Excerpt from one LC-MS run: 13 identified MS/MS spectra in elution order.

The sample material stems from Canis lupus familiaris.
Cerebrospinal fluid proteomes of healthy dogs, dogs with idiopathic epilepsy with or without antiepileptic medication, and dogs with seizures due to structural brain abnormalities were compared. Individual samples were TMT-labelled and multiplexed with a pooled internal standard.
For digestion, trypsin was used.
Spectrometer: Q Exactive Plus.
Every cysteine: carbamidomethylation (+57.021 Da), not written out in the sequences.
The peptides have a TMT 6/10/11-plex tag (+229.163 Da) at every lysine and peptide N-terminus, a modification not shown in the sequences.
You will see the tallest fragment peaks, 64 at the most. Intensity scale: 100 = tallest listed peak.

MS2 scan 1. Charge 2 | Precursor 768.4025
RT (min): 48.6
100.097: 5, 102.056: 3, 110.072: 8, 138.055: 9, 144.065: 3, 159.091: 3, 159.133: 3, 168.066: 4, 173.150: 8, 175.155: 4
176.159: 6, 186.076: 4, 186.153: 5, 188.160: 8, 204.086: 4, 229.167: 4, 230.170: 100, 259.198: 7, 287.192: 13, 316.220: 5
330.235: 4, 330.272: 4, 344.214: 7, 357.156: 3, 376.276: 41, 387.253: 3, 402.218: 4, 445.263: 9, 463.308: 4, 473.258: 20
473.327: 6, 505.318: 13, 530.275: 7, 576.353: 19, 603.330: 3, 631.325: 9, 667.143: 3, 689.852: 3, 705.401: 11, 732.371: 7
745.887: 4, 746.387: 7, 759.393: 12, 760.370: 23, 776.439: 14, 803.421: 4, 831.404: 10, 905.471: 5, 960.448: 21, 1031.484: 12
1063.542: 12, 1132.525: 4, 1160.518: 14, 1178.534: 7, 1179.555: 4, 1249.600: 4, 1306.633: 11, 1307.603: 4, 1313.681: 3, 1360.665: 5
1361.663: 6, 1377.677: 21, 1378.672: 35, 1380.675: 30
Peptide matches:
#1 GGEGTEAEAEK | high
Protein: Metallothionein (MT-III, A0A8C0M654)
Location: 53-63
Protein's organism: Canis lupus
What each peak is: {"cleaved tag": 230.170, "y1": 376.276, "b6": 760.370, "b8": 960.448, "b3": 473.258, "y3": 576.353, "y5": 776.439, "b10": 1160.518, "y2": 505.318, "b1": 287.192, "precursor-H2O++": 759.393, "b9": 1031.484, "y8": 1063.542, "y4": 705.401, "b7": 831.404, "a3": 445.263, "b5": 631.325, "b4": 530.275, "a6": 732.371, "b2": 344.214, "a1": 259.198, "a2": 316.220, "y6": 905.471, "y10": 1249.600, "a10": 1132.525, "a5": 603.330, "immonium E": 102.056}

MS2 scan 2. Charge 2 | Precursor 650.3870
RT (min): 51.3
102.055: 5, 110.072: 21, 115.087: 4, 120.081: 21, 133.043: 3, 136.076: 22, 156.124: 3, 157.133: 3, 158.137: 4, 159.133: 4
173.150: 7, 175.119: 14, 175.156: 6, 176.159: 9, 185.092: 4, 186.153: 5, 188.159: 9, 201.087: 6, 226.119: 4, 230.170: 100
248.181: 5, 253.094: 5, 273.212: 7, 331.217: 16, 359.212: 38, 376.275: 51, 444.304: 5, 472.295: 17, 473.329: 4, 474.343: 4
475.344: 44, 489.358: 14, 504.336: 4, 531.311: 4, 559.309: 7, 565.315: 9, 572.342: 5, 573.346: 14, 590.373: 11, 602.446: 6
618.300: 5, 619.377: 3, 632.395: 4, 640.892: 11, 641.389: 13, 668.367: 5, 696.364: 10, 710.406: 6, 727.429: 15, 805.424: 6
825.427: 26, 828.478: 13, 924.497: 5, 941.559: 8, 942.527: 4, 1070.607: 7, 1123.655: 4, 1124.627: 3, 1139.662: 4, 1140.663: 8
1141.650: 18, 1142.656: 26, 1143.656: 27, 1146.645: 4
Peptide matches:
#1 EITHDVK | high
Protein: Amyloid beta precursor like protein 2 (APLP2, A0A8C0M5I6)
Location: 301-307
Protein's organism: Canis lupus
What each peak is: {"cleaved tag": 230.170, "y1": 376.275, "y2": 475.344, "b1": 359.212, "b5": 825.427, "immonium H": 110.072, "b2": 472.295, "a1": 331.217, "y4": 727.429, "b3": 573.346, "y5": 828.478, "y3": 590.373, "y6": 941.559, "b4": 710.406, "b6": 924.497, "a2": 444.304, "immonium E": 102.055}

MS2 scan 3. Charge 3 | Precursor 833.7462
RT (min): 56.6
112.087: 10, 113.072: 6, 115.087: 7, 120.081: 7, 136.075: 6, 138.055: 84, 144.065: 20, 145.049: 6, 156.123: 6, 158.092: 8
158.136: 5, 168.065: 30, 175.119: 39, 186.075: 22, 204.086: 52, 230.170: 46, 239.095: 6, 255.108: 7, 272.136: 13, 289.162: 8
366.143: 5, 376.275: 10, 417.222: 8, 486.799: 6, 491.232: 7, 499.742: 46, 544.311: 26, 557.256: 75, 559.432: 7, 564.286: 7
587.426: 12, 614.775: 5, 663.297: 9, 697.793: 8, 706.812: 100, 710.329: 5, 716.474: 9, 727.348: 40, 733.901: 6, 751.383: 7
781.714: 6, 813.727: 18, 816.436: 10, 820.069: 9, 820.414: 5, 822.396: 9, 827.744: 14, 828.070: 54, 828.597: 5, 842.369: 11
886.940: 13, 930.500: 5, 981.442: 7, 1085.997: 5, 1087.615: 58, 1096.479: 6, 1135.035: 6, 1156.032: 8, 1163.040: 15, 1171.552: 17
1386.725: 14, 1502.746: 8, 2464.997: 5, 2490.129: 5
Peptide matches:
#1 KEQQDSPDDRDYFQNR | high
What each peak is: {"y11++": 706.812, "y8++": 557.256, "b5": 1087.615, "precursor-NH3+++": 828.070, "cleaved tag": 230.170, "y7++": 499.742, "y5": 727.348, "y1": 175.119, "b5++": 544.311, "b15++": 1163.040, "b8": 1386.725, "precursor-H2O+++": 827.744, "y2-NH3": 272.136, "b11++": 886.940, "b1": 587.426, "y6": 842.369, "immonium R-NH3": 112.087, "y10++": 663.297, "b2": 716.474, "y2": 289.162, "y1-NH3": 158.092, "y3": 417.222, "immonium F": 120.081, "y7-NH3++": 491.232, "y7-NH3": 981.442, "b9++": 751.383, "a1": 559.432, "y4": 564.286, "immonium Y": 136.075, "b4++": 486.799, "y8-NH3": 1096.479, "y5-NH3": 710.329, "b10-H2O++": 820.414, "y9++": 614.775}

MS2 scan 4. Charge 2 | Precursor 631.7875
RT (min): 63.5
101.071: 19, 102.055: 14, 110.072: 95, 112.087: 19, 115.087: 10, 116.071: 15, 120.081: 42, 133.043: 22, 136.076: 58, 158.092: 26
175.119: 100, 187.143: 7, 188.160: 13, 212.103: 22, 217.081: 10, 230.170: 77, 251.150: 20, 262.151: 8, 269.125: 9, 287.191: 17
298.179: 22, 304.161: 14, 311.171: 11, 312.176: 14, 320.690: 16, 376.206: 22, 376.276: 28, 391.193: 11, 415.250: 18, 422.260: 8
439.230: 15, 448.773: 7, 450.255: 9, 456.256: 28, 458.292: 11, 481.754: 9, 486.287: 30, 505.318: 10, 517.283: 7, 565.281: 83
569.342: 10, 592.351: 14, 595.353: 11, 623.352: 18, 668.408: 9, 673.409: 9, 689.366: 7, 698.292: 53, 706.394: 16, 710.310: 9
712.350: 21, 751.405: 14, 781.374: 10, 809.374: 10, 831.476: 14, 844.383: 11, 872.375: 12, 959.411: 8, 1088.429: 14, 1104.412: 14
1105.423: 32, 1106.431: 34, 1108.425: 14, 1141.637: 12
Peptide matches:
#1 GYDFCSER | high
What each peak is: {"y1": 175.119, "b3": 565.281, "cleaved tag": 230.170, "immonium Y": 136.076, "y5": 698.292, "immonium F": 120.081, "y1-NH3": 158.092, "immonium C(cam)": 133.043, "b4": 712.350, "immonium R-NH3": 112.087, "b1": 287.191, "immonium E": 102.055, "y2": 304.161, "b5": 872.375, "y3": 391.193, "a5": 844.383, "b2": 450.255, "b6": 959.411, "a2": 422.260}

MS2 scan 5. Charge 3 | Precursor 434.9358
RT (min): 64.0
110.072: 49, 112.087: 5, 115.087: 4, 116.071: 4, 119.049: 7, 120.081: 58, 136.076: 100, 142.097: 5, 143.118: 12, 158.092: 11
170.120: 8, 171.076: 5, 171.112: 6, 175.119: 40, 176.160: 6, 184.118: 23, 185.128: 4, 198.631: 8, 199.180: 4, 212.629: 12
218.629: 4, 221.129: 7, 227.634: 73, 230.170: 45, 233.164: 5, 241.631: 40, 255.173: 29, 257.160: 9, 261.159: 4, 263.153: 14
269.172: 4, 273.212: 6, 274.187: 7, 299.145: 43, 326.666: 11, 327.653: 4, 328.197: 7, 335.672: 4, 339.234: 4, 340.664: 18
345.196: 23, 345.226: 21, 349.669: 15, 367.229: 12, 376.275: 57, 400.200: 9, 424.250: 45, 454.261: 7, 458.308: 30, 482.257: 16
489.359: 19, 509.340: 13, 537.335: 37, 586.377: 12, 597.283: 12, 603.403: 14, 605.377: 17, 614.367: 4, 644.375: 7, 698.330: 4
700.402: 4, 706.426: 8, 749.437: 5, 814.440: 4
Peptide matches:
#1 HGLYNLK | high
What each peak is: {"immonium Y": 136.076, "y1": 376.275, "immonium H": 110.072, "cleaved tag": 230.170, "b2": 424.250, "b3": 537.335, "b1++": 184.118, "y2": 489.359, "y3": 603.403, "a3": 509.340, "b1": 367.229, "b2++": 212.629, "y3-NH3": 586.377, "y4-NH3": 749.437, "b5": 814.440, "b4": 700.402, "a1": 339.234, "b3++": 269.172}
Likely also present: DHDTFLAVR, charge 3, m/z 434.91; its peaks: y1 175.119, y2 274.187, y3 345.226, y4 458.308, b2 482.257, b3 597.283, y5 605.377, b4 698.330, y6 706.426

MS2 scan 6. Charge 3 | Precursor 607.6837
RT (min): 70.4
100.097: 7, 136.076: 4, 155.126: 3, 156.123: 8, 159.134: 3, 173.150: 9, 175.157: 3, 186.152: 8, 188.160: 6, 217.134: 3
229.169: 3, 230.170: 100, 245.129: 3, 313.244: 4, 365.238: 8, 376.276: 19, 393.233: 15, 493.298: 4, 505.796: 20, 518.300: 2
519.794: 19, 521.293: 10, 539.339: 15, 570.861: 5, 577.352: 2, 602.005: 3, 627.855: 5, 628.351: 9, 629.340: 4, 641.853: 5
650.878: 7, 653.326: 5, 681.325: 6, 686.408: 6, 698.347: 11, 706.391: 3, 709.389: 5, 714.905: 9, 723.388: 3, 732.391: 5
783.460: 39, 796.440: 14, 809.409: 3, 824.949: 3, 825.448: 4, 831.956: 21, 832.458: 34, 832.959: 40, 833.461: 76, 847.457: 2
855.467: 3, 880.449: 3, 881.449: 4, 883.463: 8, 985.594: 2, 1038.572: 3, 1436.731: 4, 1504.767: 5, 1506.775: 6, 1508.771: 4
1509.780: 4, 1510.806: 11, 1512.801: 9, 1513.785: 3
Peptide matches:
#1 YQCKPFYK | high
What each peak is: {"cleaved tag": 230.170, "y4": 783.460, "b4++": 519.794, "y1": 376.276, "y2": 539.339, "b1": 393.233, "b2": 521.293, "y7++": 714.905, "a1": 365.238, "y6++": 650.878, "b3": 681.325, "y3": 686.408, "y5++": 570.861, "a3": 653.326, "b6++": 641.853, "a2": 493.298, "immonium Y": 136.076, "y7-NH3++": 706.391, "b7++": 723.388, "precursor-NH3+++": 602.005, "b4": 1038.572}

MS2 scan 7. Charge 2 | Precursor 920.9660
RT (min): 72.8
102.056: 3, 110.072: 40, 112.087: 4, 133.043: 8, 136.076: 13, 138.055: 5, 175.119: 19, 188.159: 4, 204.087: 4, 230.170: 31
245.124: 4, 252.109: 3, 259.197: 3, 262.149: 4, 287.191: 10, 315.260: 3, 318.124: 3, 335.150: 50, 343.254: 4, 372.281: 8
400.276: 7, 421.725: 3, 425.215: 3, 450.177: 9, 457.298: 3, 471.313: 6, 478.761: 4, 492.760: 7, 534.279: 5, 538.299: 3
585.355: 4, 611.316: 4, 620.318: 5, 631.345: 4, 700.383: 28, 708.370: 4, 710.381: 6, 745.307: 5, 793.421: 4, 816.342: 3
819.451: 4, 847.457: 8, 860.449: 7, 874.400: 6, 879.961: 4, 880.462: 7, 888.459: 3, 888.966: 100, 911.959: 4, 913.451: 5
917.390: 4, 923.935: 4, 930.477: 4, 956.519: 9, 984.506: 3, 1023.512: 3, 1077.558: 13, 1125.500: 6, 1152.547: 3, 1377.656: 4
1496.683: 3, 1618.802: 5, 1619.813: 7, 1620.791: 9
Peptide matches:
#1 GLGQDFHM[Oxidation]ATLYSR | high
What each peak is: {"precursor-CH4SO++": 888.966, "immonium H": 110.072, "cleaved tag": 230.170, "b5": 700.383, "y1": 175.119, "immonium Y": 136.076, "b1": 287.191, "a7": 956.519, "b6": 847.457, "a2": 372.281, "b2": 400.276, "b7++": 492.760, "y6": 710.381, "y2-NH3": 245.124, "b4": 585.355, "y2": 262.149, "y7-CH4SO": 793.421, "precursor-H2O++": 911.959, "a6": 819.451, "y8-CH4SO": 930.477, "y12-CH4SO": 1377.656, "immonium R-NH3": 112.087, "y3": 425.215, "b3": 457.298, "b7": 984.506, "y4": 538.299, "a1": 259.197}

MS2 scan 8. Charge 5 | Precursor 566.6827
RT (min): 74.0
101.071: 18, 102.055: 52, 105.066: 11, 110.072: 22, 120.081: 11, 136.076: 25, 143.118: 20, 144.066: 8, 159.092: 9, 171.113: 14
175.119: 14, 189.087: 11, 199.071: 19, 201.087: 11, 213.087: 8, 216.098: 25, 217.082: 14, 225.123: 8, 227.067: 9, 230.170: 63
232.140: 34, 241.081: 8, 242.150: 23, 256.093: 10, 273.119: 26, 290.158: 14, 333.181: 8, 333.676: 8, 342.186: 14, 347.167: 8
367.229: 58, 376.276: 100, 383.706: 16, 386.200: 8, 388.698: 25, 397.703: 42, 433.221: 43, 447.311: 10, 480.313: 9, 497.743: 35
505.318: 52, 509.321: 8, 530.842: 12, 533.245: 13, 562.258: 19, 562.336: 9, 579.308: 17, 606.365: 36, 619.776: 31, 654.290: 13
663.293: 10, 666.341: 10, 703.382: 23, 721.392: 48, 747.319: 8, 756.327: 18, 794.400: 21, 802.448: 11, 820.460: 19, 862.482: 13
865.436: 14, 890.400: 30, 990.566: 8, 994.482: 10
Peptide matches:
#1 HPDSQAEEDSEGLSQGLVDTEK | high
What each peak is: {"y1": 376.276, "cleaved tag": 230.170, "b1": 367.229, "y2": 505.318, "immonium E": 102.055, "y4": 721.392, "b6++": 433.221, "b5++": 397.703, "y3": 606.365, "b7++": 497.743, "b9++": 619.776, "internal SQG": 273.119, "internal SQ": 216.098, "b5-H2O++": 388.698, "y4-H2O": 703.382, "immonium H": 110.072, "b5": 794.400, "internal GL-CO": 143.118, "y5": 820.460, "internal SE-H2O": 199.071, "b8++": 562.258, "b12++": 756.327, "immonium Q": 101.071, "b3": 579.308, "b6": 865.436, "b3++": 290.158, "internal SE": 217.082, "internal GL": 171.113, "b10-H2O++": 654.290, "y5-H2O": 802.448, "internal SE-CO": 189.087, "internal AE": 201.087, "b10++": 663.293, "b4": 666.341, "b7": 994.482, "internal PD": 213.087, "y7": 990.566, "b4++": 333.676, "b12-H2O++": 747.319}

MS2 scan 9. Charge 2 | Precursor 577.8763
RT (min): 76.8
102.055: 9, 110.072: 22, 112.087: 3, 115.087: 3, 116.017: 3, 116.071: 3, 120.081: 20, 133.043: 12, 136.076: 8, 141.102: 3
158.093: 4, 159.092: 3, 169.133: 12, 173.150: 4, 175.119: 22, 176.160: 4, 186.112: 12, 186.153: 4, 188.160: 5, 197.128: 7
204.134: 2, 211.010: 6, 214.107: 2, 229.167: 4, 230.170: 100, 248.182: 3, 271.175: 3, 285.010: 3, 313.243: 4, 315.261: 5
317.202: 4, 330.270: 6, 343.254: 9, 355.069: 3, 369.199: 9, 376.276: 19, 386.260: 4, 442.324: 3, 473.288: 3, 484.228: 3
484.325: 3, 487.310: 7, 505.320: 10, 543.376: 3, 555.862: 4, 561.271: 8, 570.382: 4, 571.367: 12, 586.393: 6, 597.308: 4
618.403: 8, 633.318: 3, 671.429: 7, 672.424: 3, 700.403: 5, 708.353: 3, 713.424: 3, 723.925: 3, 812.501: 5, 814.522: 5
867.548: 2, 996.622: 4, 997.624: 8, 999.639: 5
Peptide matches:
#1 LVQTPVLR | fairly high
What each peak is: {"cleaved tag": 230.170, "y1": 175.119, "b1": 343.254, "b4": 671.429, "a1": 315.261, "y7": 812.501, "y1-NH3": 158.093, "b3": 570.382, "b2": 442.324, "y4": 484.325, "y2-NH3": 271.175, "y6": 713.424, "immonium R-NH3": 112.087, "b6": 867.548}

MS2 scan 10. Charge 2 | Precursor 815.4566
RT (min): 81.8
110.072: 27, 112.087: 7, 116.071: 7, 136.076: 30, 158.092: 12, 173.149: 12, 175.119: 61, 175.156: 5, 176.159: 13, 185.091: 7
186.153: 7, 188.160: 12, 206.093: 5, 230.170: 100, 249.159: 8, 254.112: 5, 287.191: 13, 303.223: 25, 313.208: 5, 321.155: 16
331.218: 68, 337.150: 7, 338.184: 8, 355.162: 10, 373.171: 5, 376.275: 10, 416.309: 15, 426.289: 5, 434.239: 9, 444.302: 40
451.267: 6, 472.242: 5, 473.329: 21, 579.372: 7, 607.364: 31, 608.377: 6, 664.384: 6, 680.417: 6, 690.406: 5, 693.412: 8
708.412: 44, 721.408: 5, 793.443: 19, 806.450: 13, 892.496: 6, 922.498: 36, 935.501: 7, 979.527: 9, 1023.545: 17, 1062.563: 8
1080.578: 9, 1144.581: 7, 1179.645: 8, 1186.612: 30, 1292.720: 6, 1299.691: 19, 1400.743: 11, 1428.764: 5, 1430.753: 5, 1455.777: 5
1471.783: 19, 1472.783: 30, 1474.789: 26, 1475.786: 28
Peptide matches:
#1 TIYTPSSTVLYR | high
Protein: Complement C3 (C3, A0A8C0NYP3)
Location: 186-197
Protein's organism: Canis lupus
What each peak is: {"cleaved tag": 230.170, "b1": 331.218, "y1": 175.119, "b4": 708.412, "b2": 444.302, "y8": 922.498, "b3": 607.364, "immonium Y": 136.076, "y10": 1186.612, "a1": 303.223, "y11": 1299.691, "y9": 1023.545, "y2-NH3": 321.155, "a2": 416.309, "precursor-H2O++": 806.450, "y1-NH3": 158.092, "b7": 979.527, "b8": 1080.578, "y3-NH3": 434.239, "b9": 1179.645, "b8-H2O": 1062.563, "y2": 338.184, "a3": 579.372, "immonium R-NH3": 112.087, "internal PS": 185.091, "a4": 680.417, "y3": 451.267, "b10": 1292.720, "b6": 892.496, "b2-H2O": 426.289, "internal TPSS": 373.171, "internal PSSTV": 472.242, "b4-H2O": 690.406}

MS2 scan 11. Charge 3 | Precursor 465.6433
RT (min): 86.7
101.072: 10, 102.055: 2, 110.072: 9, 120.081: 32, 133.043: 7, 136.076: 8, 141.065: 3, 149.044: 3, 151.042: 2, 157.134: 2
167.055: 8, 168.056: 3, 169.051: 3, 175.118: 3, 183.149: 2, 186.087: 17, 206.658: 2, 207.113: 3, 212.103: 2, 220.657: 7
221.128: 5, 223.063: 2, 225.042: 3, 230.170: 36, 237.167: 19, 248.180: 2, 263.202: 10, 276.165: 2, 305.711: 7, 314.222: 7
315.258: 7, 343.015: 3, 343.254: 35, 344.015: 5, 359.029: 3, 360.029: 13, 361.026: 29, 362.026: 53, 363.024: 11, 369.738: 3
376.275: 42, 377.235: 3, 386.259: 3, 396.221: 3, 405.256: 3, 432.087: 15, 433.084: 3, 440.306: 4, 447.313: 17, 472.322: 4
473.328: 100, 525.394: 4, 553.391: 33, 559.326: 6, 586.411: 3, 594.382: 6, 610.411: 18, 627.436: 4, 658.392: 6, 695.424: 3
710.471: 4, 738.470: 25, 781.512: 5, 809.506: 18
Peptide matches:
#1 LPIGQALPK | high
What each peak is: {"y2": 473.328, "y1": 376.275, "cleaved tag": 230.170, "b1": 343.254, "b3": 553.391, "b5": 738.470, "y2++": 237.167, "b6": 809.506, "b4": 610.411, "internal GQ": 186.087, "immonium Q": 101.072, "a1": 315.258, "a6": 781.512, "b2": 440.306, "a5": 710.471, "a3": 525.394, "y3": 586.411, "internal PIGQ": 396.221}

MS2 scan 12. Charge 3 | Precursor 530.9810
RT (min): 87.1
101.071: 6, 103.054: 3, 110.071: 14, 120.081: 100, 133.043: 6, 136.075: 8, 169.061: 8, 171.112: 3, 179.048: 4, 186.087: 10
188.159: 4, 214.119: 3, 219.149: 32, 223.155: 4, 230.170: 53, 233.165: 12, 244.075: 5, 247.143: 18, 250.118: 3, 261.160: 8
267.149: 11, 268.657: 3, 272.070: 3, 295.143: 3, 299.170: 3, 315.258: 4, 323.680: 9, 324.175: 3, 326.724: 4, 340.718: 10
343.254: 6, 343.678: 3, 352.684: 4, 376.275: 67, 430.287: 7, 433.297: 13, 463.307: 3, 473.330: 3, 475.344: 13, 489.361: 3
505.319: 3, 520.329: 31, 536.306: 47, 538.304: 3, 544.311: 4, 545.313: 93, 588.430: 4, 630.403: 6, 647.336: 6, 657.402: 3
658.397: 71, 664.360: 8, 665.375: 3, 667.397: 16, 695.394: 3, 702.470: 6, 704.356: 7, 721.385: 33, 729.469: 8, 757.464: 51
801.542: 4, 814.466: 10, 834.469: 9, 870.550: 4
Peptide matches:
#1 LSDIVIGQCK | high
What each peak is: {"b3": 545.313, "b4": 658.397, "y1": 376.275, "cleaved tag": 230.170, "b5": 757.464, "y2": 536.306, "y4": 721.385, "internal GQ": 186.087, "y5": 834.469, "y3": 664.360, "a5": 729.469, "b2": 430.287, "y4-NH3": 704.356, "a4": 630.403, "b1": 343.254, "immonium C(cam)": 133.043, "immonium Q": 101.071, "y3-NH3": 647.336, "a1": 315.258, "y4-NH3++": 352.684, "b6": 870.550, "internal IG": 171.112, "internal IGQ": 299.170, "y2++": 268.657, "y3-NH3++": 324.175}

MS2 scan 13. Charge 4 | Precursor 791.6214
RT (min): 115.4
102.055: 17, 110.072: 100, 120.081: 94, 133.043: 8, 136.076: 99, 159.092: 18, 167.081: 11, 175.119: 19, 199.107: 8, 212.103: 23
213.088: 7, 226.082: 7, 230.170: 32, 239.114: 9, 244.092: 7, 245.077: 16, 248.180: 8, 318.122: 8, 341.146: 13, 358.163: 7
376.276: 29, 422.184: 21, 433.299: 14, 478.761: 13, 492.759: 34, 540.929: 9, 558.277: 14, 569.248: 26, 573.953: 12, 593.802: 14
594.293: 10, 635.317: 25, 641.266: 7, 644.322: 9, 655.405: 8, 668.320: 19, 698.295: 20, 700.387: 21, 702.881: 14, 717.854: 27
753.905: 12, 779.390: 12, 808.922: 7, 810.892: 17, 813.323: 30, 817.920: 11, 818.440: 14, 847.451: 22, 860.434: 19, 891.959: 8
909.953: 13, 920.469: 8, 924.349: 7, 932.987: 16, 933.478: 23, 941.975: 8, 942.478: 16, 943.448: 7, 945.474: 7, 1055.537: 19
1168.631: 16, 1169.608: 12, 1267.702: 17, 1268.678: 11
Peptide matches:
#1 DWTFYLLVHTEFTPNEQDEFSCR | high
Protein: Beta-2-microglobulin (B2M, A0A8C0TD81)
Location: 85-107
Protein's organism: Canis lupus
What each peak is: {"immonium H": 110.072, "immonium Y": 136.076, "immonium F": 120.081, "cleaved tag": 230.170, "y6": 813.323, "y4": 569.248, "internal PN": 212.103, "y3": 422.184, "y5": 698.295, "y1": 175.119, "b6": 1055.537, "immonium W": 159.092, "b8": 1267.702, "immonium E": 102.055, "b7": 1168.631, "b13++ 13C": 942.478, "b13-H2O++": 932.987, "internal DE": 245.077, "b9++": 702.881, "internal PNE": 341.146, "b4": 779.390, "b11++": 817.920, "internal HT": 239.114, "b13++": 941.975, "y2-NH3": 318.122, "immonium C(cam)": 133.043, "internal TP": 199.107, "internal NE": 244.092, "y10++": 641.266, "b11-H2O++": 808.922, "y7-NH3": 924.349, "internal NE-H2O": 226.082}